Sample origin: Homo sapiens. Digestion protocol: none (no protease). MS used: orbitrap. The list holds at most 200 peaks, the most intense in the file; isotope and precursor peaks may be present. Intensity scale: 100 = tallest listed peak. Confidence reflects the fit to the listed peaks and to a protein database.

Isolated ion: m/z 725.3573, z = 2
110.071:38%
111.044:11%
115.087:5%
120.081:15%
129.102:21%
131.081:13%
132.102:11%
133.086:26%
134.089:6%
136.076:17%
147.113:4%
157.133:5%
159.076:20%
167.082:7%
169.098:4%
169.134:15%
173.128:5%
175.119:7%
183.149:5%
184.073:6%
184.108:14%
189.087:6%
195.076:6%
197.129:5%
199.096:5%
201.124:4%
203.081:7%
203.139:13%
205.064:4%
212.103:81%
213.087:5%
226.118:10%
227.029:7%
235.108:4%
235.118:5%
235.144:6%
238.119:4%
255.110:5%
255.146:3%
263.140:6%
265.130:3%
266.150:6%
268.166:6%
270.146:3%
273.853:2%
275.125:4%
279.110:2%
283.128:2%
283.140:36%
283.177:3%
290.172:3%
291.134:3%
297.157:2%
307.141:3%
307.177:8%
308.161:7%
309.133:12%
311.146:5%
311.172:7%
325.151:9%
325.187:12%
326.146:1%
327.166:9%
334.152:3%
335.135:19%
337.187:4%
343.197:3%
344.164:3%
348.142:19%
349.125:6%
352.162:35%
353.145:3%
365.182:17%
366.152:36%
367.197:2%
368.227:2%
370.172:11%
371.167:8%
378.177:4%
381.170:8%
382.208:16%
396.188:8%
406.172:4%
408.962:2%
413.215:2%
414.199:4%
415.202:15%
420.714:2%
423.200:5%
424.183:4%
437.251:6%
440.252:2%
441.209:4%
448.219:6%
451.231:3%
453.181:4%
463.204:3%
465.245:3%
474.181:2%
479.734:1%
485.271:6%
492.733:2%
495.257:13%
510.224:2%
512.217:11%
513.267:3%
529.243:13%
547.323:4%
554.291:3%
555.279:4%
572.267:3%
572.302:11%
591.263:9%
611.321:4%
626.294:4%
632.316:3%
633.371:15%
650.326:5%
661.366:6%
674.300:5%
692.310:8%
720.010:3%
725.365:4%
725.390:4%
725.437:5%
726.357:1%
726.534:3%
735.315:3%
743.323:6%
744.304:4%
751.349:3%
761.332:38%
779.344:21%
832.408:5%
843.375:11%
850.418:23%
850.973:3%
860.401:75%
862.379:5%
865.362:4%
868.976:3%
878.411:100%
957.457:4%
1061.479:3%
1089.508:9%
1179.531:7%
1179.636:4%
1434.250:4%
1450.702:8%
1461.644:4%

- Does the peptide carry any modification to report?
  No modification to report.

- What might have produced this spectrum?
  NNHPQTSVPNASAL - firm

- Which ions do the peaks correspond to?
  110.07 immonium H, 132.10 y1, 203.14 y2, 283.14 PNA internal, 290.17 y3, 311.17 VPN internal, 327.17 PQT internal, 343.20 y4-H2O, 348.14 b3-H2O, 349.13 b3-NH3, 366.15 b3, 370.17 PNAS internal, 381.17 b7-H2O++, 382.21 VPNA internal, 414.20 PQTS internal, 441.21 PNASA internal, 463.20 b4, 513.27 PQTSV internal, 554.29 y6-H2O, 555.28 y6-NH3, 572.27 b11-NH3++, 572.30 y6, 591.26 b5, 611.32 y12++, 674.30 b6-H2O, 692.31 b6, 751.35 a7, 761.33 b7-H2O, 779.34 b7, 850.42 a8, 860.40 b8-H2O, 878.41 b8, 957.46 b9-H2O, 1089.51 b10

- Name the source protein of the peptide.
  CREB-regulated transcription coactivator 3 (CRTC3, Q6UUV7), residues 347 to 360.

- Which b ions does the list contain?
  b3, b4, b5, b6, b7, b8 and b10.

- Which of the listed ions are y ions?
  y1, y2, y3, y6 and y12.